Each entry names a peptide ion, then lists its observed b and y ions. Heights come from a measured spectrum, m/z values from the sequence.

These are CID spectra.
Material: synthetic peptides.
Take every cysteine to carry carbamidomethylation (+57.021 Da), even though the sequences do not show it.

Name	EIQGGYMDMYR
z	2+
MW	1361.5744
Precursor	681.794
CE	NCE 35
idx	m/z	I [%]	ion
1	243.134	3	b2
2	338.182	17	y2
3	358.149	1	y5²⁺
4	371.193	8	b3
5	428.214	2	b4
6	468.191	8	y7²⁺
7	469.223	20	y3
8	485.235	3	b5
9	560.731	98	y9²⁺
10	584.250	49	y4
11	617.273	7	y10²⁺
12	648.299	9	b6
13	715.290	76	y5
14	779.339	4	b7
15	878.354	32	y6
16	894.366	4	b8
17	935.375	29	y7
18	992.396	100	y8
19	1025.407	3	b9
20	1120.455	17	y9
21	1188.470	3	b10
22	1233.539	1	y10

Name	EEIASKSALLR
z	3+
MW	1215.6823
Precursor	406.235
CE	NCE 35
idx	m/z	I [%]	ion
1	144.605	1	y2²⁺
2	175.119	3	y1
3	201.147	9	y3²⁺
4	236.666	4	y4²⁺
5	259.092	2	b2
6	280.182	10	y5²⁺
7	288.203	16	y2
8	329.674	1	b6²⁺
9	344.229	40	y6²⁺
10	372.177	1	b3
11	373.190	1	b7²⁺
12	387.745	90	y7²⁺
13	401.287	27	y3
14	423.264	100	y8²⁺
15	443.214	1	b4
16	465.251	1	b9²⁺
17	472.324	9	y4
18	479.806	28	y9²⁺
19	530.246	1	b5
20	544.327	1	y10²⁺
21	559.356	10	y5
22	658.341	1	b6
23	687.451	1	y6
24	774.483	1	y7
25	816.410	1	b8

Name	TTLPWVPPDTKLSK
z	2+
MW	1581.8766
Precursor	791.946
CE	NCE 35
idx	m/z	I [%]	ion
1	234.145	1	y2
2	316.187	1	b3
3	347.229	1	y3
4	413.239	1	b4
5	443.256	1	y8²⁺
6	475.324	1	y4
7	492.790	1	y9²⁺
8	576.372	4	y5
9	599.319	2	b5
10	634.356	57	y11²⁺
11	675.377	1	b12²⁺
12	690.898	14	y12²⁺
13	691.398	14	y6
14	698.387	15	b6
15	718.893	1	b13²⁺
16	741.422	1	y13²⁺
17	788.451	1	y7
18	795.440	1	b7
19	885.504	100	y8
20	892.493	1	b8
21	984.572	10	y9
22	1007.520	1	b9
23	1108.567	1	b10
24	1170.652	2	y10
25	1236.662	1	b11
26	1267.704	9	y11
27	1349.746	2	b12
28	1380.789	1	y12
29	1436.778	3	b13